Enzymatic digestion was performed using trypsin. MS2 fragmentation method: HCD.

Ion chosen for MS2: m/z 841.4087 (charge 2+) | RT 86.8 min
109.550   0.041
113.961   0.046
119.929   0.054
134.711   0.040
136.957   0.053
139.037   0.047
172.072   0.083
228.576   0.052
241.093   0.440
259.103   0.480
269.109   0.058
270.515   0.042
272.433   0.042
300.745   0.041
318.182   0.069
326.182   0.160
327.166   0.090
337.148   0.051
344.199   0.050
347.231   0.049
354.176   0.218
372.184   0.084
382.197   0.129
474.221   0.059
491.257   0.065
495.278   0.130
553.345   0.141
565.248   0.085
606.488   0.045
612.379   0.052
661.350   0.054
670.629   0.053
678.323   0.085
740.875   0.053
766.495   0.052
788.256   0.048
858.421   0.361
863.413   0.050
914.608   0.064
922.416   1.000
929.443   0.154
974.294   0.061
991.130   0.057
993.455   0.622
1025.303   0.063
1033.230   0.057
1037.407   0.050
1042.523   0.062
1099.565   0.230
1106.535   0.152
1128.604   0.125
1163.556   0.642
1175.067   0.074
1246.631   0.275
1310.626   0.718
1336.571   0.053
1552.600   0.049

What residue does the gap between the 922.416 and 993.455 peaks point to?
The gap is 71.039, which matches alanine (A), residue mass 71.037.

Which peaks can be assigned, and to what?
565.25 = y5 | 678.32 = y6 | 922.42 = y8 | 993.46 = y9 | 1106.54 = y10 | 1163.56 = y11 | 1310.63 = y12 | 172.07 = b2 | 259.10 = b3 | 372.18 = b4 | 858.42 = y8-CH4SO | 1246.63 = y12-CH4SO | 241.09 = b3-H2O | 354.18 = b4-H2O | 1099.57 = b11-H2O | 318.18 = internal IFG

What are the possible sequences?
GNSIFGLAPM[+15.9949]LSDTDK
How sure: 99%

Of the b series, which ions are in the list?
b2, b3 and b4.